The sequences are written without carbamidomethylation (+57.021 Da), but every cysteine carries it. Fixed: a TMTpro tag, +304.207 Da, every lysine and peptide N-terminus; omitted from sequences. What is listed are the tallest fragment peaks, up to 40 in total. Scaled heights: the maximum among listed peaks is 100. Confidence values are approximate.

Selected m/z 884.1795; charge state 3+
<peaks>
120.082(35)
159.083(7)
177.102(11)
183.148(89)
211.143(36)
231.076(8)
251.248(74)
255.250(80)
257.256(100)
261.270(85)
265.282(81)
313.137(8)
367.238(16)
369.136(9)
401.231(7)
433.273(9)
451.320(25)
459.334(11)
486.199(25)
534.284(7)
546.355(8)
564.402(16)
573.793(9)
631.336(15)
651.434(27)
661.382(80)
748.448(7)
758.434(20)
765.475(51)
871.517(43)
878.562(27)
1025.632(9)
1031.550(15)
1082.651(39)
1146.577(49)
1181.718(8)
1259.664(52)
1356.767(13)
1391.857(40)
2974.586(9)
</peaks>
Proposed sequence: QLDPLCDIPLVGFINSLK
Confidence in the match: very high, 99%
PTMs: only the fixed ones | Theoretical neutral mass: 2649.5061 Da | Share of listed intensity explained: 56% | Order not shown by the fragments: P9-L10
Marked peaks:
m/z 451.320: y1+ +K
m/z 564.402: y2+ +L
m/z 651.434: y3+ +S
m/z 765.475: y4+ +N
m/z 878.562: y5+ +I
m/z 1025.632: y6+ +F
m/z 1082.651: y7+ +G
m/z 1181.718: y8+ +V
m/z 1391.857: y10+ +PL
m/z 433.273: b1+ +Q
m/z 546.355: b2+ +L
m/z 661.382: b3+ +D
m/z 758.434: b4+ +P
m/z 871.517: b5+ +L
m/z 1031.550: b6+ +C
m/z 1146.577: b7+ +D
m/z 1259.664: b8+ +I
m/z 748.448: y4-NH3+
m/z 183.148: internal PL-CO
m/z 211.143: internal PL
m/z 486.199: internal DPLC
m/z 120.082: Imm-F

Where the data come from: Species of origin: Cricetulus griseus. Recorded for this sample: run type: fraction series; strain: CHO-K1 GS; material: cells; extract: tryptic peptides, high pH reversed-phase fraction; fraction: fraction 4. Enzyme: trypsin. Acquisition instrument: timsTOF Pro.